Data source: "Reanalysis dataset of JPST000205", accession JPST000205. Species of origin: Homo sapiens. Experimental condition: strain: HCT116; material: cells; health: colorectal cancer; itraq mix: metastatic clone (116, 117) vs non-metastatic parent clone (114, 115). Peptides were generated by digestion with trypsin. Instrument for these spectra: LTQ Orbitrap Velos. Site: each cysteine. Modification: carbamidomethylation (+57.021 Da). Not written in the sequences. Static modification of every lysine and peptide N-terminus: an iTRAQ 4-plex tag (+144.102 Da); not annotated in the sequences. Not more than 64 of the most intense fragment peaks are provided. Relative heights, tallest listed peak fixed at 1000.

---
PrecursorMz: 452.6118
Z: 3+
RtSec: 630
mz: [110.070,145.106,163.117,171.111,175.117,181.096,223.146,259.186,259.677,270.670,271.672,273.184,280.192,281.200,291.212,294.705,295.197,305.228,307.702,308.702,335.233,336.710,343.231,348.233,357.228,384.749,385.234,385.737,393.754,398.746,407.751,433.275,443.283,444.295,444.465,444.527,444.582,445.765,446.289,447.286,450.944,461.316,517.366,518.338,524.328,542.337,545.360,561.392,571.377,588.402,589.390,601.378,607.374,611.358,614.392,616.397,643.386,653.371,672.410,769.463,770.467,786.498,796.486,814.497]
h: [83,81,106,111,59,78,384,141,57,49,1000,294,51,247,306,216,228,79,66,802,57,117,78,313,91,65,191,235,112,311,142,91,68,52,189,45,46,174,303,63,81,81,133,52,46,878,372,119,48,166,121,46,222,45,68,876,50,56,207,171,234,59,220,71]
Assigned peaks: 291.212: y1 +K, 348.233: y2 +G, 223.146: y3^2+ +P, 542.337: y4 +P, 271.672: y4^2+, 643.386: y5 +T, 545.360: b3 +KGA, 273.184: b3^2+, 616.397: b4 +A, 308.702: b4^2+, 357.228: b5^2+ +P, 814.497: b6 +T, 407.751: b6^2+, 524.328: y4-H2O, 796.486: b6-H2O, 398.746: b6-H2O^2+, 517.366: a3, 588.402: a4, 786.498: a6
Likeliest peptide: KGAAPTPPGK
Estimated confidence: 0.90
Not ruled out: none
Calculated monoisotopic mass: 1354.8298 Da
Error: -12.0 ppm
Intensity explained: 56%
Bonds covered: 7 of 9
Protein match: Treacle protein (TCOF1, Q13428)
Residues: 909-918
Organism: Homo sapiens